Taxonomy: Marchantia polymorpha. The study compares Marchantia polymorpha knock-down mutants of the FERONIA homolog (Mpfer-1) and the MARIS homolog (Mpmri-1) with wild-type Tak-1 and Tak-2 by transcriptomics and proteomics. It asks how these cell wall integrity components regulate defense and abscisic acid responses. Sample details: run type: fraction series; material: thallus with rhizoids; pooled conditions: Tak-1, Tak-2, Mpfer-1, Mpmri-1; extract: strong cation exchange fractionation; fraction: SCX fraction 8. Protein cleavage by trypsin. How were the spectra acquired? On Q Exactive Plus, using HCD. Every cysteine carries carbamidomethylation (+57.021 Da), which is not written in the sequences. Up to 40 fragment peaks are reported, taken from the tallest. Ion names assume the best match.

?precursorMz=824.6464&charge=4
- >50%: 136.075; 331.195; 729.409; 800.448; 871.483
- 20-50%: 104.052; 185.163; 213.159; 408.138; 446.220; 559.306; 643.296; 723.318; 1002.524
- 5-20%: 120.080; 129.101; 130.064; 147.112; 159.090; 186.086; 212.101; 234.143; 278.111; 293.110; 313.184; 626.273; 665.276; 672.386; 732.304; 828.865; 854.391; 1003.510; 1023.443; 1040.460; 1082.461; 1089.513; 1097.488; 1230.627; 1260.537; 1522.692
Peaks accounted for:
- y1, 147.112
- y2, 234.143
- y3, 331.195
- y4, 446.220
- y5, 559.306
- y6, 672.386
- y7, 729.409
- y8, 800.448
- y9, 871.483
- y10, 1002.524
- y12, 1230.627
- b2, 213.159
- b6, 643.296
- b8, 854.391
- b9, 1040.460
- b10, 1097.488
- b11, 1260.537
- y1-18, 129.101
- y3-18, 313.184
- b6-17, 626.273
- b7-17, 723.318
- b9-17, 1023.443
- a2, 185.163
- NA internal, 186.086
- NP internal, 212.101
- YN internal, 278.111
- YE internal, 293.110
- YED internal, 408.138
- PNWGYN internal, 732.304
- imm(M), 104.052
- imm(Y), 136.075
- imm(W), 159.090
Possible identities: {"VLSNDNPNWGYNAATGVYEDLMAAGIIDPSK": "99%"}
Share of listed intensity explained: 90%
Protein: RuBisCO large subunit-binding protein subunit beta, chloroplastic (AXG93_3040s1370, A0A176VZV5)
Position in protein: 538-568
Observed mass: 3294.556 Da
Stretches of unproven order: V1-L2, S3-N6, P7-N8, N12-E19, D20-L21